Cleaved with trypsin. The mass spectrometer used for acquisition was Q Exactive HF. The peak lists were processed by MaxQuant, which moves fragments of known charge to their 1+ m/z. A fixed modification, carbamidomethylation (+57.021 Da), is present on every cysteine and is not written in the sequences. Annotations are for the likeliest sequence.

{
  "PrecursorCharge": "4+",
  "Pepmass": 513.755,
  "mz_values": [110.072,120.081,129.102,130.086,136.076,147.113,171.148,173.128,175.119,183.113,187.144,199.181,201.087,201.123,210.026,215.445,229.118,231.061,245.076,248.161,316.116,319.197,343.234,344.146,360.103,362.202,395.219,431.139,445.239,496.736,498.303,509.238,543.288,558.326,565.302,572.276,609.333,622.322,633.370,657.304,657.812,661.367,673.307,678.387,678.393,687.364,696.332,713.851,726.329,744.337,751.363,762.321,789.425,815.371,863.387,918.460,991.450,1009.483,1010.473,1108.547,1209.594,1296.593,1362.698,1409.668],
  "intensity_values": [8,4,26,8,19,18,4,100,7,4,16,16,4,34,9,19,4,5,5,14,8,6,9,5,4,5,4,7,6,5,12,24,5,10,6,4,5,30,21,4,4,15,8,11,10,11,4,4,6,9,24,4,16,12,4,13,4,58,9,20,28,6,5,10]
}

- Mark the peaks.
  {"a2": 173.128, "y10": 1009.483, "b2": 201.123, "y12": 1209.594, "y1-H2O": 129.102, "y11": 1108.547, "y1": 147.113, "y2": 248.161, "b7": 744.337, "b6": 673.307, "int(DEA)": 316.116, "y1-NH3": 130.086, "imm. H": 110.072, "int(DDEA)": 431.139, "b7-H2O": 726.329, "y3": 319.197, "int(DE)": 245.076, "y5": 543.288, "y10-NH3^2+": 496.736, "int(DD)": 231.061, "int(LDD)": 344.146, "int(DDE)": 360.103, "b2-H2O": 183.113, "int(LD)": 229.118, "int(EA)": 201.087}

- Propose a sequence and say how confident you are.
  SLLDDEAVTVGGTNHSHATK [near certain, 99%]

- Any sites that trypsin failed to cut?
  Zero missed sites.

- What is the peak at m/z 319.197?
  Ion y3 is the peak at m/z 319.197: the last 3 residues (ATK), charge 1+.

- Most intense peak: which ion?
  m/z: 173.128 | Ion: a2 | Description: the first 2 residues (SL), charge 1+, minus CO

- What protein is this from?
  Catalase (LOC100826491, I1HA44), residues 234 to 253.